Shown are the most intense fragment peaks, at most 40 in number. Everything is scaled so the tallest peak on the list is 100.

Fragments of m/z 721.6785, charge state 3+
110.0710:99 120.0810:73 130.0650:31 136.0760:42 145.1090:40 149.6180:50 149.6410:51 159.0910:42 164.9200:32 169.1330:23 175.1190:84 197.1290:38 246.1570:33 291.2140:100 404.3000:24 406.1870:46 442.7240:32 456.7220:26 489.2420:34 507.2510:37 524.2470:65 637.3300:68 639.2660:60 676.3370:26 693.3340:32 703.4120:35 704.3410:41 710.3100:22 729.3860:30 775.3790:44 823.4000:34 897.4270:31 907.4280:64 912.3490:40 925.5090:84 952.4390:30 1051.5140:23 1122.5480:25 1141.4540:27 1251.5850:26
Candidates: {"(itraq4)-IAS(fo)EMAHEAVELTSSEMR": 0.80, "other": 0.20}
Ion assignments: Imm-H = 110.07; intact tag = 145.11; y1 = 175.12; b7++ = 456.72; b5 = 704.34; y6 = 710.31; b6 = 775.38; y7 = 823.40; y8 = 952.44; y9 = 1051.51; y10 = 1122.55; y11 = 1251.59

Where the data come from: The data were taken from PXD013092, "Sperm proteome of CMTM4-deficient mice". The sample is from Mus musculus. Recorded for this sample: material: sperm; itraq mix: Cmtm4 knockout and wild type. Digest: trypsin. The peptides were measured on Q Exactive.